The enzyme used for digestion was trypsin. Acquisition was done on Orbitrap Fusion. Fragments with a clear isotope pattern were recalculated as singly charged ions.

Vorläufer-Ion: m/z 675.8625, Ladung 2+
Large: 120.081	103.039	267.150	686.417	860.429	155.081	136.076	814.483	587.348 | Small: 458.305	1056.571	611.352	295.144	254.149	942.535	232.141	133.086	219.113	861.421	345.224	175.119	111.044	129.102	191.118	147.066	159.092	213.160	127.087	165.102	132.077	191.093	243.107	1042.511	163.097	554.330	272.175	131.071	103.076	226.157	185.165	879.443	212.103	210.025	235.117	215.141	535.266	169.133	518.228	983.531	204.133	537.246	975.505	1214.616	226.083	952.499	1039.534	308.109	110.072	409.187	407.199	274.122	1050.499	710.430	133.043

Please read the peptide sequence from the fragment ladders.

Precursor m/z 675.8625 at 2+ works out to 1349.710 Da neutral mass.

y ions: C-terminus first, starting mass water plus a proton (19.018):
y1 175.119: +156.101 = R
y2 232.141: +57.022 = G
y3 345.224: +113.083 = L/I
y4 458.305: +113.081 = L/I
y5 587.348: +129.043 = E
y6 686.417: +99.069 = V
y7 814.483: +128.066 = Q
y8 942.535: +128.052 = Q
y9 1056.571: +114.036 = N
MH+ - last y ion: 294.15 = possibly F + F

Start at 1.007 (a proton) and follow the b series from the N-terminus:
b2 295.144: +294.137 = possibly F + F
b3 409.187: +114.043 = N
b4 537.246: +128.059 = Q

The steps fix [294.137]NQQVELLGR, where a mass stands for residues that they leave open. Leu and Ile weigh the same, so both are written L.

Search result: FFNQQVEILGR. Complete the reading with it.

FF accounts for the 294.137 gap (calc. 294.137).
The peptide's calculated mass is 1349.709 Da.

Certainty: near certain, 99%
Annotated peaks: F immonium at 120.08, y_1 at 175.12, y_2 at 232.14, internal-NQ at 243.11, a_2 at 267.15, b_2 at 295.14, y_3 at 345.22, b_3 at 409.19, y_4 at 458.31, b_4 at 537.25, y_5 at 587.35, y_6 at 686.42, y_7 at 814.48, y_8 at 942.54, y_9 at 1056.57